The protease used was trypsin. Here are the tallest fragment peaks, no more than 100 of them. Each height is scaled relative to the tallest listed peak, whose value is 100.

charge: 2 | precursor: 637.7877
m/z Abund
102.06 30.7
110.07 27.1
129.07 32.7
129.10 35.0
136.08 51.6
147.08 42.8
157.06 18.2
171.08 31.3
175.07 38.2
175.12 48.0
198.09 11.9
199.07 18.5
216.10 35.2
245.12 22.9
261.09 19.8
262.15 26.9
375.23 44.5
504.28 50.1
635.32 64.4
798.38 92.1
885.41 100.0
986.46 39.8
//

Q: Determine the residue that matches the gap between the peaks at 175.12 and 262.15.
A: The spacing comes out at 87.03. That corresponds to serine (S), residue mass 87.03.

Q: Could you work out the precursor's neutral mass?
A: Computed: 1273.561 Da. Method: (m/z − 1.00728) × 2.

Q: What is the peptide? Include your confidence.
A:
#1 SSNTAYM[+15.9949]ELSR: 99%

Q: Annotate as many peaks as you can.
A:
ion	m/z
y1 +R	175.12
y2 +S	262.15
y3 +L	375.23
y4 +E	504.28
y7 +AYM[+15.9949]	885.41
y8 +T	986.46
b2 +SS	175.07
y2-17	245.12
b2-18	157.06
a2	147.08
int(NT-18)	198.09
int(NT)	216.10
E immonium	102.06
Y immonium	136.08

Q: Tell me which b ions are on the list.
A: b2.

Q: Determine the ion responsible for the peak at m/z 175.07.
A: The annotation at m/z 175.07 is b2, which stands for the first 2 residues (SS), charge 1+.

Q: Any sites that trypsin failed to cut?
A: No, none.